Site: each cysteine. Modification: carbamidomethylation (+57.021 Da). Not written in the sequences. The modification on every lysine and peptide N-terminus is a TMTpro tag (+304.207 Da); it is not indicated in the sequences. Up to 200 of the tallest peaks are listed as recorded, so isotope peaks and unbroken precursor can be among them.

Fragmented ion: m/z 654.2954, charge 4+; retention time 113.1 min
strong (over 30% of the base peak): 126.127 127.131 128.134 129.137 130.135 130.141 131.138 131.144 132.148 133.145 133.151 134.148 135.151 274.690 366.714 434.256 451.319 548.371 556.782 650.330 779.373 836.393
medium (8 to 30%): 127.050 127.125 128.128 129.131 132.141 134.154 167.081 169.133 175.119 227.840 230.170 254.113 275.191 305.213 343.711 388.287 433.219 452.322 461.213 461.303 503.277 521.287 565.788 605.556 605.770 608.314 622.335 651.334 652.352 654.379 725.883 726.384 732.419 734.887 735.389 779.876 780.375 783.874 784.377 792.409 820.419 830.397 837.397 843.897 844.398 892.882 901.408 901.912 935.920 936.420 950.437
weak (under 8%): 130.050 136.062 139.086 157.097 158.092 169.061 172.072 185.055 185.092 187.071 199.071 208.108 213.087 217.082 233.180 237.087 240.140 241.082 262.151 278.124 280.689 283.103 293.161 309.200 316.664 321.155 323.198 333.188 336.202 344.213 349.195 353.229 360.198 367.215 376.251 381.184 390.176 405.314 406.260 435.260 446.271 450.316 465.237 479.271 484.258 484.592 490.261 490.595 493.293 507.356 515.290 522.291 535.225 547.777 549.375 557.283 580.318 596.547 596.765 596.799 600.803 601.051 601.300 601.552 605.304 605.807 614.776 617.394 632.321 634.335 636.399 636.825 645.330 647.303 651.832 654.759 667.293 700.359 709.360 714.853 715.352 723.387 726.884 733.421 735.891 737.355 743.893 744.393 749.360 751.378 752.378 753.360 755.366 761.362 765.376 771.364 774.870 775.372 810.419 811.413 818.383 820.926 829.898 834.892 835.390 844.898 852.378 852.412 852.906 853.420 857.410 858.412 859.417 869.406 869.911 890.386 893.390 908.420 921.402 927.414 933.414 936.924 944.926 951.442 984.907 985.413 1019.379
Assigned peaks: 126.13 tag reporter, 127.13 tag reporter, 127.13 tag reporter, 128.13 tag reporter, 128.13 tag reporter, 129.13 tag reporter, 129.14 tag reporter, 130.14 tag reporter, 130.14 tag reporter, 131.14 tag reporter, 131.14 tag reporter, 132.14 tag reporter, 132.15 tag reporter, 133.15 tag reporter, 133.15 tag reporter, 134.15 tag reporter, 134.15 tag reporter, 135.15 tag reporter, 169.06 int. EG-H2O, 172.07 int. GN, 187.07 int. EG, 199.07 int. SE-H2O, 217.08 int. SE, 274.69 y2++, 275.19 y2++ isotope, 305.21 tag ion, 309.20 y3-H3PO4++, 353.23 int. PVR, 366.71 y4-H3PO4++, 367.22 y4-H3PO4++ isotope, 406.26 a1, 434.26 b1, 435.26 b1 isotope, 451.32 y1, 452.32 y1 isotope, 493.29 a2, 503.28 b2-H2O, 521.29 b2, 522.29 b2 isotope, 548.37 y2, 549.38 y2 isotope, 617.39 y3-H3PO4, 622.34 a3, 632.32 b3-H2O, 650.33 b3, 651.33 b3 isotope, 714.85 b11-H3PO4++, 715.35 b11-H3PO4++ isotope, 732.42 y4-H3PO4, 733.42 y4-H3PO4 isotope, 751.38 a4, 752.38 a4 isotope, 761.36 b4-H2O, 779.37 b4, 780.38 b4 isotope, 783.87 y11-H3PO4++, 784.38 y11-H3PO4++ isotope, 818.38 b5-H2O, 830.40 y4, 836.39 b5, 837.40 b5 isotope, 843.90 b13-H3PO4++, 844.40 b13-H3PO4++ isotope, 844.90 b13-H3PO4++ 2nd isotope, 869.41 y13-H3PO4++, 869.91 y13-H3PO4++ isotope, 892.88 b13++, 893.39 b13++ isotope, 901.41 b14-H3PO4++, 901.91 b14-H3PO4++ isotope, 933.41 b6-NH3, 950.44 b6, 951.44 b6 isotope, 984.91 b15-H3PO4++, 985.41 b15-H3PO4++ isotope
What it could be:
1) ESEEGNPVRGS(ph)EEDS(ph)PK (very high)
Mods: phosphorylation on S11 and phosphorylation on S15; Molecular formula: C89[13C]14H168N24[15N]4O46P2; Calculated monoisotopic mass: 2613.1494 Da; Error: +1.2 ppm; Bonds covered: 9 of 16; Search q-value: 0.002; Protein: 17S U2 SnRNP complex component HTATSF1 (HTATSF1, O43719); Location: 484-500

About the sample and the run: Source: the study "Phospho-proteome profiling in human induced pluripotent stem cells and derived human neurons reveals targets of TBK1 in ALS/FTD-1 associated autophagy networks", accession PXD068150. Organism: Homo sapiens. Experimental condition: method: TMTpro 18-plex, Orbitrap HCD MS2. Protease for the digest: trypsin. Peptides were fragmented with HCD.